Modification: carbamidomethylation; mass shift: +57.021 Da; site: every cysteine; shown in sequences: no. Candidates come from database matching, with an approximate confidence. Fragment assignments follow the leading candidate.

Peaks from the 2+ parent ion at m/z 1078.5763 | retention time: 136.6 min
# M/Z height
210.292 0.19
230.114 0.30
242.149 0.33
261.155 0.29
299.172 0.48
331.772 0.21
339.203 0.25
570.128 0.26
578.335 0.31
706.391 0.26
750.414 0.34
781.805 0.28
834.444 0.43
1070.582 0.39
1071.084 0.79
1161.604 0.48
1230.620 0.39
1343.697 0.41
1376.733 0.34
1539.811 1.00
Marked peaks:
y2 +NK: 261.155
y6: 750.414
b2 +LQ: 242.149
b10-17: 1161.604
Likeliest peptide: LQSNPLQHLFEVYVQVNK
Confidence in the match: 60%
Neutral mass: 2155.138 Da

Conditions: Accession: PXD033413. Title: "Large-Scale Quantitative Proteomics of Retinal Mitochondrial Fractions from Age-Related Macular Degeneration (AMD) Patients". The sample was obtained from Homo sapiens. Recorded for this sample: material: retinal pigment epithelium, organelle-enriched fraction; clinical group: early AMD (Minnesota Grading System stage 2). The enzyme used for digestion was trypsin. Analysis was carried out on Orbitrap Fusion Lumos.